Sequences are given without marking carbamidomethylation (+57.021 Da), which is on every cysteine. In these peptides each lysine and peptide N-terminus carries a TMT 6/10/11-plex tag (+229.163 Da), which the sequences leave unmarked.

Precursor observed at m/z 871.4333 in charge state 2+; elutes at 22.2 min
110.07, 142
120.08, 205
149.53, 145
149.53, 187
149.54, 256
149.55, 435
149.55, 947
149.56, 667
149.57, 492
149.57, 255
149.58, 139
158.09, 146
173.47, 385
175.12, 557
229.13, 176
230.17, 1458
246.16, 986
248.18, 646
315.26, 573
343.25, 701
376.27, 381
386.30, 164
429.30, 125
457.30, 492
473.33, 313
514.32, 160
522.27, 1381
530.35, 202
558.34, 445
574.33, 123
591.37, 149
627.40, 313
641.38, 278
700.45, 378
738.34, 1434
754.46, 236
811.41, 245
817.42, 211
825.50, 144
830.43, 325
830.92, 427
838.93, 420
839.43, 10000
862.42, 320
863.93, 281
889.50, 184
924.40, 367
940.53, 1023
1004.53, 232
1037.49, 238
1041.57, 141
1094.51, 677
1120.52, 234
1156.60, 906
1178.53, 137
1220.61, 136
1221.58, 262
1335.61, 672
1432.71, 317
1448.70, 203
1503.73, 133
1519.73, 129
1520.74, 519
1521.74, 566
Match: LNTM[Oxidation]IADTDFEAR 99%
Modified residues: oxidation on M4
Chemical formula: C71[13C]4H121N18[15N]O26S
Precursor error: -2.0 ppm
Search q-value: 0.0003
Species: Chaetomium thermophilum
Precursor neutral mass: 1740.852 Da
What each peak is: 839.43 (precursor-CH4SO 2+), 230.17 (tag ion), 738.34 (y6), 522.27 (y4), 940.53 (b7-CH4SO), 246.16 (y2), 1156.60 (b9-CH4SO), 343.25 (b1), 1335.61 (y12-CH4SO), 315.26 (a1), 175.12 (y1), 457.30 (b2), 558.34 (b3), 924.40 (y8), 862.42 (precursor-H2O 2+), 1432.71 (b11-CH4SO), 641.38 (b4-CH4SO), 1221.58 (y11-CH4SO), 1037.49 (y9), 754.46 (b5-CH4SO), 1120.52 (y10-CH4SO), 1004.53 (b7), 120.08 (F immonium), 530.35 (a3), 889.50 (b6), 229.13 (y2-NH3), 158.09 (y1-NH3), 825.50 (b6-CH4SO), 1220.61 (b9), 429.30 (a2)

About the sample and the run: The sample was obtained from Thermochaetoides thermophila. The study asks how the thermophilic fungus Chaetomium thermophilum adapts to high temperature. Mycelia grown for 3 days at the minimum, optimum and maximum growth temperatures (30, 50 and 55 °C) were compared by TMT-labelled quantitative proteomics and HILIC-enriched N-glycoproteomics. Sample details: strain: CGMCC 3.17990; material: mycelium; medium: CCM medium; time: 3 days growth; temperature: 30, 50 and 55 °C mixed in one TMT set; fraction: 12. Enzymatic digestion was performed using trypsin. Fragmentation by HCD; spectra measured on Q Exactive Plus.